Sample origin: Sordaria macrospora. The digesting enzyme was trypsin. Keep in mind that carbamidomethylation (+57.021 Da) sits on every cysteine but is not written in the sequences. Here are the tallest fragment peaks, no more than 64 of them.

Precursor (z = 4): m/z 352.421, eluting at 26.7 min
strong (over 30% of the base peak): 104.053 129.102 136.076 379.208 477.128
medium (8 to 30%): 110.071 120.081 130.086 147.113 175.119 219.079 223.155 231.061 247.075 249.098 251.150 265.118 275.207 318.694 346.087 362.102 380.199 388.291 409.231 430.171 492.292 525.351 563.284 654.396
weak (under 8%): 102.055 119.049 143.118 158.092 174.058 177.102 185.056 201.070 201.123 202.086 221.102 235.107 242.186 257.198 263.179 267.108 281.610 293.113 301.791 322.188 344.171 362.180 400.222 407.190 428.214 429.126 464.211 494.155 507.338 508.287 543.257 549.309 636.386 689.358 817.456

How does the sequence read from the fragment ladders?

Precursor m/z = 352.421, charge = 4+, neutral mass = 1405.655 Da.

Beginning at water plus a proton (19.018), read the y ions from the C-terminus:
y1 147.113: +128.095 = K
y2 275.207: +128.094 = K
y3 388.291: +113.084 = L/I
y4 525.351: +137.060 = H
y5 654.396: +129.045 = E
y6 817.456: +163.060 = Y
The whole peptide (MH+) lies 589.21 above the last y ion, matching residues not identified by this step

b ladder, read from the N-terminal end, beginning with a proton (1.007):
b2 247.075: +246.068 = possibly D + M (order not shown)
b3 362.102: +115.027 = D
b4 477.128: +115.026 = D

Given the precursor mass, the b ion at 477.128 and the y ion at 817.456 break bonds that are 113.09 apart: L/I

Sequence with mass gaps: [gap 246.068]DDLYEHLKK. L is written for L/I.

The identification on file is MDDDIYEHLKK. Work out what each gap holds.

246.068: MD, 246.067 by calculation
Peptide mass: 1405.655 Da (calculated).

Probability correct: 99%
Explained peaks: y1 (147.11), y2 (275.21), y3 (388.29), y4 (525.35), y4²⁺ (263.18), y5 (654.40), y6 (817.46), y6²⁺ (409.23), b2 (247.08), b3 (362.10), b4 (477.13), y1-H2O (129.10), y1-NH3 (130.09), y2-H2O (257.20), y4-H2O (507.34), y5-H2O (636.39), y5-H2O²⁺ (318.69), a2 (219.08), int HL-CO (223.16), int DD (231.06), int LK (242.19), int EH-H2O (249.10), int HL (251.15), int YE-CO (265.12), int EH (267.11), int YE (293.11), int DDD (346.09), int YEH (430.17), int EHLK (508.29), int IYEH (543.26), E immonium (102.06), M immonium (104.05), H immonium (110.07), Y immonium (136.08)